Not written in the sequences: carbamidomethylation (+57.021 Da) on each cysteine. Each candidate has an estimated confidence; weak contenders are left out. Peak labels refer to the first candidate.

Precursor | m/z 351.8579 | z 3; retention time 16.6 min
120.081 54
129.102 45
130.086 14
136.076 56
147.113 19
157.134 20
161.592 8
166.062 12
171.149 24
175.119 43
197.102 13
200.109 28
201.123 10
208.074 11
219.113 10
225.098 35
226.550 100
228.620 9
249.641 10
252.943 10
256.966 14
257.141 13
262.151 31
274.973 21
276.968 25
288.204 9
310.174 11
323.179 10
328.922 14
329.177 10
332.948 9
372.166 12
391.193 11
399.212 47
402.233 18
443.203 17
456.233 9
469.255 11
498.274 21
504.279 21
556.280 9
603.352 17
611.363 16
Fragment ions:
120.081: immonium F
175.119: y1
197.102: a2
200.109: y3²⁺
225.098: b2
249.641: y4²⁺
262.151: y2
372.166: b3
399.212: y3
443.203: b4
469.255: internal-HFAL
498.274: y4
556.280: b5
611.363: y5
Peptide call: SHFALVHSR, probability 99%
Chemical formula: C47H72N16O12
Calculated mass: 1052.5516 Da
Error: +0.3 ppm

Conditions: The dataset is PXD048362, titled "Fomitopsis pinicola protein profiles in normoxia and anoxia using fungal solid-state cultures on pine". The sample was sourced from Fomitopsis pinicola. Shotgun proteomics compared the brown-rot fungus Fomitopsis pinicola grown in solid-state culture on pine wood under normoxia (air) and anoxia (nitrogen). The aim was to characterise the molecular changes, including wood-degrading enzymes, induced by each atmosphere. Protein digestion was performed with trypsin. Mass spectrometer: Orbitrap Exploris 480.